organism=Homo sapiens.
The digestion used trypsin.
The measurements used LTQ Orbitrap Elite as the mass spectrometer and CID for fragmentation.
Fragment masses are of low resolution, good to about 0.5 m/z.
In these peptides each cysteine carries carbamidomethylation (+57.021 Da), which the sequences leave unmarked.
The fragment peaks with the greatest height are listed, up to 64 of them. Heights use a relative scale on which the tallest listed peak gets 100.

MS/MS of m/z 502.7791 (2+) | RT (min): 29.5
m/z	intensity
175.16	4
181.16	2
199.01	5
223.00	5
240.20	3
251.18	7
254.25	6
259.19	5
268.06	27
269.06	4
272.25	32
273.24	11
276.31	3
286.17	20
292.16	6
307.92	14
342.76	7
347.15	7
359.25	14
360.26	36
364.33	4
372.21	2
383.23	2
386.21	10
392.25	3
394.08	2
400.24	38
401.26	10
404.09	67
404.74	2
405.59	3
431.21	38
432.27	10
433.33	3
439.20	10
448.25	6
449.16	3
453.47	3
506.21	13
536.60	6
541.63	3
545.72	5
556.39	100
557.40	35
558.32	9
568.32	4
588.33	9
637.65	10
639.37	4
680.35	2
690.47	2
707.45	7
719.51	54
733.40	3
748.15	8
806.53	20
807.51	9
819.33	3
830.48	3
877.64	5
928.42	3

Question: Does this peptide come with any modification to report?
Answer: Yes, the peptide carries formylation on the N-terminus.

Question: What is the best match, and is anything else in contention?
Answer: {"[+27.9949]-VASYGVKPR": "90%"}

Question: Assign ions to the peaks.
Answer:
m/z 175.16: y1
m/z 181.16: b2-18
m/z 199.01: b2
m/z 254.25: y2-18
m/z 268.06: b3-18
m/z 272.25: y2
m/z 286.17: b3
m/z 360.26: y6^2
m/z 383.23: y3-17
m/z 400.24: y3
m/z 401.26: y3 13C
m/z 404.09: y7^2
m/z 431.21: b4-18
m/z 432.27: b4-18 13C
m/z 439.20: y8^2
m/z 506.21: b5
m/z 556.39: y5
m/z 557.40: y5 13C
m/z 719.51: y6
m/z 733.40: b7
m/z 806.53: y7
m/z 807.51: y7 13C
m/z 830.48: b8
m/z 877.64: y8

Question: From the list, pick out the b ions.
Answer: b2, b3, b5, b7 and b8.

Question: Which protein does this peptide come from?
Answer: Complement factor B (CFB, P00751), residues 300 to 308.

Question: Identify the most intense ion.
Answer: m/z 556.39 represents y5, namely the last 5 residues (GVKPR), charge 1+.

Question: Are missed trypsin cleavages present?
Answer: It has none.